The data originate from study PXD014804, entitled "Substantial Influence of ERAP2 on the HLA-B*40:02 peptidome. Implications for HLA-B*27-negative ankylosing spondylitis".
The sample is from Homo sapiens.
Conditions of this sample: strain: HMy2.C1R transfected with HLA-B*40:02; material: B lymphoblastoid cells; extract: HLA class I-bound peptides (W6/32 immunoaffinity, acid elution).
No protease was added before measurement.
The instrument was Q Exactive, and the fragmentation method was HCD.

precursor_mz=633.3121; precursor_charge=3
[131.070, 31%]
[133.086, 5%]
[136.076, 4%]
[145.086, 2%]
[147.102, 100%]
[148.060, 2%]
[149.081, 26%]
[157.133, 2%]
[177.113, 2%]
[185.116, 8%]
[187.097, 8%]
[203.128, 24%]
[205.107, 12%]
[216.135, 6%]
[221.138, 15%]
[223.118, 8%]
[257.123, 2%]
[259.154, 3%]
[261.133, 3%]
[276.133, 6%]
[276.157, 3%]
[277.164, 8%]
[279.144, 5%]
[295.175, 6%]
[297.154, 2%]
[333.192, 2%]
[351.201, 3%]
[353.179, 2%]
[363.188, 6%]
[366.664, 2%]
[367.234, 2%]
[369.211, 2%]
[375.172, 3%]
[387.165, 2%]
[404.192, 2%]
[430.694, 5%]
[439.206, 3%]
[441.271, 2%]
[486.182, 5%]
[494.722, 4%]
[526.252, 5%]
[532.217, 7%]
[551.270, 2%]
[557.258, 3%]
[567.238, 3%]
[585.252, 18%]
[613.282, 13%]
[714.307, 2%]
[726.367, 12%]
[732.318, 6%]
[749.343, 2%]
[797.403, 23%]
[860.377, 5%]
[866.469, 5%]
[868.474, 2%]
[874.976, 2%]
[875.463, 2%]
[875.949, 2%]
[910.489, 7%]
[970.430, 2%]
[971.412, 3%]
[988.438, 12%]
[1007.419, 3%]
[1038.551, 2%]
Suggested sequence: SPDDAVFQQIALSYSKE
Reliability: 99%
Also possible: -
Modified residues: none | Chemical formula: C84H128N20O30 | Precursor error: +2.1 ppm | Measured neutral mass: 1896.914 Da | Residues the ladder does not order: S1-A5
Peak assignments:
* 136.076 = immonium Y
* 148.060 = y1+
* 276.157 = y2+
* 363.188 = y3+
* 404.192 = int(FQQ)
* 486.182 = b5+
* 526.252 = y4+
* 557.258 = a6+
* 567.238 = b6-H2O+
* 585.252 = b6+
* 613.282 = y5+
* 714.307 = b7-H2O+
* 726.367 = y6+
* 732.318 = b7+
* 797.403 = y7+
* 860.377 = b8+
* 910.489 = y8+
* 970.430 = b9-H2O+
* 971.412 = b9-NH3+
* 988.438 = b9+
* 1038.551 = y9+